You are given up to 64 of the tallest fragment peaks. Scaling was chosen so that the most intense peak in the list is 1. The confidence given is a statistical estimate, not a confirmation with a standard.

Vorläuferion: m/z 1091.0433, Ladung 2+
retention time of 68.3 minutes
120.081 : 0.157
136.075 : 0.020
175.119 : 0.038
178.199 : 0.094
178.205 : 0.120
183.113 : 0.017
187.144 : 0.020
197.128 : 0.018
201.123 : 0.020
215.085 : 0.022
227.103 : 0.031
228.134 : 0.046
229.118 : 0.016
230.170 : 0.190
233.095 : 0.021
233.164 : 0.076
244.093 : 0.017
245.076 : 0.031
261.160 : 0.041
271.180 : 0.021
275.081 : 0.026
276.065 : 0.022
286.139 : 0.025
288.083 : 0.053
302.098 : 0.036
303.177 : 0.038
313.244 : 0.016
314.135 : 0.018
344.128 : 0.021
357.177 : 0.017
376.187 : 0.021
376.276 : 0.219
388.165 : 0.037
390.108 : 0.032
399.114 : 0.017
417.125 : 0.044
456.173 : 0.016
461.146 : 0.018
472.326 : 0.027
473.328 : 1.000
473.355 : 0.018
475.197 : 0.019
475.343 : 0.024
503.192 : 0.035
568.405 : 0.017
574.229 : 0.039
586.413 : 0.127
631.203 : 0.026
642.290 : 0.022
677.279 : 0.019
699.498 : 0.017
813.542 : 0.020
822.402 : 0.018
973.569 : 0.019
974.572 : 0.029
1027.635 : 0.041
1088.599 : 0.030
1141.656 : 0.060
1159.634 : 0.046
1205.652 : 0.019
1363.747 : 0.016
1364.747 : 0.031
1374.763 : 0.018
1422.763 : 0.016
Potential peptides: {"FLDGDEMTLADC(+57.02)NLLPK(+229.16)": "confident, 99%"}
Modifications: carbamidomethylation on C12 and a TMT 6/10/11-plex tag on K17
Molecular formula: C92[13C]4H154N21[15N]O31S2
Precursor mass error: +1.1 ppm
Cleavages seen: 11 of 16
Species: Mus musculus
Explained peaks: 376.276 [y1], 473.328 [y2], 586.413 [y3], 699.498 [y4], 813.542 [y5], 973.569 [y6], 1088.599 [y7], 1159.634 [y8], 261.160 [b2], 376.187 [b3], 677.279 [b6], 568.405 [y3-H2O], 233.164 [a2], 201.123 [int. LD-CO], 215.085 [int. MT-H2O], 228.134 [int. NL], 229.118 [int. LD], 233.095 [int. MT], 245.076 [int. DE], 275.081 [int. C(+57.02)N], 276.065 [int. DC(+57.02)], 286.139 [int. LDG], 288.083 [int. DGD], 302.098 [int. GDE], 388.165 [int. C(+57.02)NL], 390.108 [int. DC(+57.02)N], 417.125 [int. DGDE], 461.146 [int. ADC(+57.02)N], 503.192 [int. DC(+57.02)NL], 120.081 [immonium F], 230.170 [intact tag]

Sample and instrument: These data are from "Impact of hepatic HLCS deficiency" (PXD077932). The sample is from Mus musculus. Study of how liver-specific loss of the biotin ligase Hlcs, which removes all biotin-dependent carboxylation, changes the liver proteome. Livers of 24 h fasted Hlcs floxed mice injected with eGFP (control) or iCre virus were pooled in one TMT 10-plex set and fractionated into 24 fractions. Conditions of this sample: run type: fraction series; material: liver; genotype: Hlcs floxed; time: 24 h fasted; tmt mix: eGFP-injected control and iCre-injected Hlcs liver knockout; fraction: 14. Digestion enzyme: trypsin. The spectra come from Orbitrap Fusion Lumos, and fragmentation was by HCD.